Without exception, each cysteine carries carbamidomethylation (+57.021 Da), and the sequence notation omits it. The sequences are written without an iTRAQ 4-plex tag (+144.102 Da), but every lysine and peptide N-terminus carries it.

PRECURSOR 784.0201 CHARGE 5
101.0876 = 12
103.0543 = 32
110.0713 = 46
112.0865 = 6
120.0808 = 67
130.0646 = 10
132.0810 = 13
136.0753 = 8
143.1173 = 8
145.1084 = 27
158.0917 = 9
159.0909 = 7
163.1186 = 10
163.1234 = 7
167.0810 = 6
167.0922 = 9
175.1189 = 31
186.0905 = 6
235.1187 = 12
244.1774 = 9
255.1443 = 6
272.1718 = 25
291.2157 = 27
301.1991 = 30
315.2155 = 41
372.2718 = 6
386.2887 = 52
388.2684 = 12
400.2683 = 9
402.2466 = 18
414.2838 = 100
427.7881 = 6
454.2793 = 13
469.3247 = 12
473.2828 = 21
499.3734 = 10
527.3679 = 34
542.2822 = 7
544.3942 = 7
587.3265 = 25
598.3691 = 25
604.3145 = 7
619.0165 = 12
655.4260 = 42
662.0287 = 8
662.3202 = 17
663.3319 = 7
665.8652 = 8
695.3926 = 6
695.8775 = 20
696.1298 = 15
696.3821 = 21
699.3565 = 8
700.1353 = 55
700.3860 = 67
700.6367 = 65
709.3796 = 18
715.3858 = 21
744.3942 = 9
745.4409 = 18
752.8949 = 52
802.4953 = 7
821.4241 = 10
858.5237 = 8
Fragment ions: 110.07 [immonium H], 112.09 [immonium R-NH3], 120.08 [immonium F], 145.11 [cleaved tag], 158.09 [y1-NH3+], 175.12 [y1+], 244.18 [b1+], 315.22 [b2+], 372.27 [KV internal], 386.29 [a3+], 402.25 [y3+], 414.28 [b3+], 469.32 [PKV internal], 473.28 [y4+], 499.37 [a4+], 527.37 [b4+], 587.33 [y5+], 598.37 [PKVE internal], 655.43 [b5+], 665.87 [y10++], 709.38 [y11++], 715.39 [y6+], 745.44 [PKVEF internal], 752.89 [y12++], 802.50 [b6+], 821.42 [y13++], 858.52 [PKVEFL internal]
Best match: VAVIQFSDDPKVEFLLNAHSSKDEVQNAVQR
Probability: 99%
Mods: only the fixed ones | Molecular formula: C165[13C]9H279N46[15N]3O53 | Precursor error: -5.5 ppm | Explained intensity: 55% | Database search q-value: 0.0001 | Protein: Collagen alpha-3(VI) chain (COL6A3, P12111) | Precursor neutral mass: 3915.064 Da

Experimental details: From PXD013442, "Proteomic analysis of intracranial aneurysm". The origin of the sample is Homo sapiens. The protease here was trypsin. Acquired on LTQ Orbitrap with HCD.